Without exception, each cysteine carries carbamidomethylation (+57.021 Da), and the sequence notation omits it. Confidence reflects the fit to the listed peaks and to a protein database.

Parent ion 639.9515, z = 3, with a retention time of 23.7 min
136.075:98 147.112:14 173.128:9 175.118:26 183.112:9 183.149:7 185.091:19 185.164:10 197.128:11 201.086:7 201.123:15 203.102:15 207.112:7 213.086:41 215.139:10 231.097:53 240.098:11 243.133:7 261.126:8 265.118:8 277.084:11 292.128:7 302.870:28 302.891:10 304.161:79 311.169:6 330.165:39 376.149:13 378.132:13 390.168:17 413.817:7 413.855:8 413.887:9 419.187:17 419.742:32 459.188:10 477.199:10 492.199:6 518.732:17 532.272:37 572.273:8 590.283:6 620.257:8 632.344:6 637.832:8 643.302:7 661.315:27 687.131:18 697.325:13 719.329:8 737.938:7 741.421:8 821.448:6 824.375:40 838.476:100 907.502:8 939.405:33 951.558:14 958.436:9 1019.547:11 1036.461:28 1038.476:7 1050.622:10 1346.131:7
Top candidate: VTEM(+15.99)LEYPDYELDER
Match confidence: 99%
Competing matches: none in contention
Calculated mass: 1916.8350 Da | Precursor error: -1.2 ppm | Explained intensity: 63% | Backbone bonds with an ion: 13 of 14 | Neutral mass: 1916.833 Da | Residues the ladder does not order: V1-T2
Fragment ions: 175.118 is y1 | 304.161 is y2 | 419.187 is y3 | 532.272 is y4 | 661.315 is y5 | 824.375 is y6 | 939.405 is y7 | 1036.461 is y8 | 518.732 is y8 2+ | 201.123 is b2 | 330.165 is b3 | 477.199 is b4 | 590.283 is b5 | 719.329 is b6 | 643.302 is y5-H2O | 183.112 is b2-H2O | 459.188 is b4-H2O | 572.273 is b5-H2O | 173.128 is a2 | 185.091 is int. PD-CO | 203.102 is int. TE-CO | 213.086 is int. PD | 215.139 is int. LE-CO | 231.097 is int. TE | 243.133 is int. LE | 261.126 is int. M(+15.99)L | 277.084 is int. EM(+15.99) | 376.149 is int. YPD | 378.132 is int. TEM(+15.99) | 390.168 is int. EM(+15.99)L | 136.075 is imm Y

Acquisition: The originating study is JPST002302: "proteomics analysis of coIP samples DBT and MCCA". Origin (species): Mus musculus. Protease: trypsin. Instrument: Q Exactive (fragmentation by HCD).